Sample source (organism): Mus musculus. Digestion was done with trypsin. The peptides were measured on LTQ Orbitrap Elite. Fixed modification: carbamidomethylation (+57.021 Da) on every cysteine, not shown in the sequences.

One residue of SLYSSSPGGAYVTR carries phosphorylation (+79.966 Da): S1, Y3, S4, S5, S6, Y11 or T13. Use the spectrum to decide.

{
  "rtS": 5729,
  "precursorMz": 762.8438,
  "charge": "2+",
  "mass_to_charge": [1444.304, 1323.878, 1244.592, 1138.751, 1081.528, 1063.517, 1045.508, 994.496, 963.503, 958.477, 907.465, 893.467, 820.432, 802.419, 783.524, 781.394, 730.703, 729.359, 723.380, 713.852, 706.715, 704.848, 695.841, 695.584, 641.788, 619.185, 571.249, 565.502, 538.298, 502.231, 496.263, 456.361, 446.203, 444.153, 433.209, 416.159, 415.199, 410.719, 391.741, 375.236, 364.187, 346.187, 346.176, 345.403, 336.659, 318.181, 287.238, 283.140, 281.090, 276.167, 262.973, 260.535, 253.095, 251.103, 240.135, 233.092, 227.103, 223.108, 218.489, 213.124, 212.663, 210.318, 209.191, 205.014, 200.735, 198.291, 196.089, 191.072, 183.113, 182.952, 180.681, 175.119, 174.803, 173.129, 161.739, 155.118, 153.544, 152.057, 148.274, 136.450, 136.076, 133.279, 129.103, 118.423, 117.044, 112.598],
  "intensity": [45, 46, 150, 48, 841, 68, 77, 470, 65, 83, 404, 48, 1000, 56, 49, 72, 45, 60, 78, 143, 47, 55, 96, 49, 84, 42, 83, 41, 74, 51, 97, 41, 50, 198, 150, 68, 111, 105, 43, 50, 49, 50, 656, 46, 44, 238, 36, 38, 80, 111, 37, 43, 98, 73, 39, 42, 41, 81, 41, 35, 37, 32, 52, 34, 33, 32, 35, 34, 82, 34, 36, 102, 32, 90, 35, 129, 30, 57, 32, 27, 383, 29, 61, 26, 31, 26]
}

Agreement with b2 at 281.090 and y12 at 1244.592 is found for S1 but not for Y3. Agreement with b3 at 444.153, y11 at 1081.528 and y12 at 1244.592 is found for S1 but not for S4. On the basis of b3 at 444.153, y10 at 994.496 and y11 at 1081.528, the site that fits is S1, not S5. The modification resides on S1; written in full, S[Phospho]LYSSSPGGAYVTR.

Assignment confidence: almost certain
Marked peaks: 175.119: y1 | 276.167: y2 | 375.236: y3 | 538.298: y4 | 723.380: y7 | 820.432: y8 | 410.719: y8 2+ | 907.465: y9 | 994.496: y10 | 1081.528: y11 | 1244.592: y12 | 281.090: b2 | 444.153: b3 | 802.419: y8-H2O | 1063.517: y11-H2O | 183.113: b2-H3PO4 | 346.176: b3-H3PO4 | 433.209: b4-H3PO4 | 253.095: a2 | 416.159: a3 | 713.852: precursor-H3PO4 2+ | 223.108: internal-YS-CO | 233.092: internal-YS-H2O | 251.103: internal-YS | 283.140: internal-PGGA | 364.187: internal-LYS | 446.203: internal-PGGAY | 136.076: immonium Y